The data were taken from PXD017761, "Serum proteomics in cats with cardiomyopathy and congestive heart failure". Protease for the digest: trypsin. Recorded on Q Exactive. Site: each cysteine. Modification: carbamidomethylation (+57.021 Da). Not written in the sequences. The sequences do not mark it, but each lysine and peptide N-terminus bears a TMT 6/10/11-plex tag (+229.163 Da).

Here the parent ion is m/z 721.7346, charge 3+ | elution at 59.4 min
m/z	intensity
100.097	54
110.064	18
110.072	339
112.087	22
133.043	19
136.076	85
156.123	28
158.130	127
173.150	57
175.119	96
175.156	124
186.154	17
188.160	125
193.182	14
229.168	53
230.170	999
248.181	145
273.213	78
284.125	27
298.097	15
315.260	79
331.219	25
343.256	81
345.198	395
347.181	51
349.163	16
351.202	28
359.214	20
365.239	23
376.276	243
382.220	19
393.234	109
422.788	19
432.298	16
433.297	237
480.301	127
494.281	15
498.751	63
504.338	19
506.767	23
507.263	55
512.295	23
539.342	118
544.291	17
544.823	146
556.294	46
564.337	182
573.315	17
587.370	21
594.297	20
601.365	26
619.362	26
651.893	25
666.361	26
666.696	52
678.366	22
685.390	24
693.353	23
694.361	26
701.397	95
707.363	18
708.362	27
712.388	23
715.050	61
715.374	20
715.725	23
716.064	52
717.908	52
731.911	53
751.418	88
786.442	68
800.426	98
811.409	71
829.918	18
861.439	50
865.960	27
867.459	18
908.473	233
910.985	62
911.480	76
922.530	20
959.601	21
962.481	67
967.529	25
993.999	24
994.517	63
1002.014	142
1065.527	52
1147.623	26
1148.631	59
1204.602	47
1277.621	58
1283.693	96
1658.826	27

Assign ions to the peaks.
y1 (376.276); y2 (433.297); y3 (564.337); y4 (701.397); y4^2 (351.202); y5 (861.439); y6 (962.481); y8 (1204.602); y11^2 (867.459); y12^2 (910.985); b1 (343.256); b4^2 (422.788); b5 (959.601); b5^2 (480.301); b6^2 (544.823); b7^2 (601.365); b8^2 (651.893); b9^2 (731.911); b10^2 (800.426); b11^2 (865.960); y8-NH3^2 (594.297); a1 (315.260); p-H2O^3 (715.725); p-NH3^3 (716.064); imm H (110.072); imm C(cam) (133.043); intact tag (230.170); y12^2+i (911.480)

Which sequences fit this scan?
ISGKDEITCHMGK
Match confidence: 0.99
Alternative assignments: none